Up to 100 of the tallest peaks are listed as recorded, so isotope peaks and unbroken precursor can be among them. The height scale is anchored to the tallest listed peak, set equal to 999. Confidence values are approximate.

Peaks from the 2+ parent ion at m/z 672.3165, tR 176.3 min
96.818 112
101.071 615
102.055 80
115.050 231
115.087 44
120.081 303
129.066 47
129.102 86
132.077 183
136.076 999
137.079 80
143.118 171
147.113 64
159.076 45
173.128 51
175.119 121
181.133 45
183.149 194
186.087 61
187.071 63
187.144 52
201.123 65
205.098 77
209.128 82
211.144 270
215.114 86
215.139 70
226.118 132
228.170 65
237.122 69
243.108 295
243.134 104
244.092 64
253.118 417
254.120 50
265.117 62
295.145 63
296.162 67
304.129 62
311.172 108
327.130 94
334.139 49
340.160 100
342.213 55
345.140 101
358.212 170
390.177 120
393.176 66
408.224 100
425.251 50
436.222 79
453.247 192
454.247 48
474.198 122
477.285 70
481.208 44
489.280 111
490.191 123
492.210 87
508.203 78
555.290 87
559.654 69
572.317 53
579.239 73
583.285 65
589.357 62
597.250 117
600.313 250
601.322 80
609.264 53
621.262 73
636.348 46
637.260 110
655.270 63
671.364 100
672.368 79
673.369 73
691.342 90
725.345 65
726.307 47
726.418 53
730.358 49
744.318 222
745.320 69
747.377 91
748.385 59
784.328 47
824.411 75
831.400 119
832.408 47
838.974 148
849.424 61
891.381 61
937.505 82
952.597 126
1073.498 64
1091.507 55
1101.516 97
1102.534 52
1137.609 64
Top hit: GGQPLFFGEGTYA - confident, 99%
Molecular formula: C63H86N14O19
Theoretical neutral mass: 1342.6194 Da
Explained intensity: 52%
Backbone bonds with an ion: 7 of 12
Assignments: 101.071 immonium Q | 102.055 immonium E | 115.050 b2 | 120.081 immonium F | 136.076 immonium Y | 137.079 immonium Y iso1 | 215.114 a3 | 243.108 b3 | 244.092 int GEG | 253.118 y2 | 254.120 y2 iso1 | 334.139 int FGE | 340.160 b4 | 345.140 int GEGT | 358.212 int PLF | 393.176 y4-H2O | 408.224 int LFF | 425.251 a5 | 436.222 b5-NH3 | 453.247 b5 | 454.247 b5 iso1 | 481.208 int FFGE | 572.317 a6 | 579.239 y6-H2O | 583.285 b6-NH3 | 597.250 y6 | 600.313 b6 | 601.322 b6 iso1 | 691.342 int PLFFGE | 726.307 y7-H2O | 730.358 b7-NH3 | 744.318 y7 | 745.320 y7 iso1 | 747.377 b7 | 748.385 b7 iso1 | 891.381 y8 | 1073.498 b11-H2O | 1091.507 b11 | 1101.516 y10

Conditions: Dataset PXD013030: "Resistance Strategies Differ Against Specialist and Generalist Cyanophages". Digestion protease: trypsin. Mass spectrometer Q Exactive, fragmentation HCD.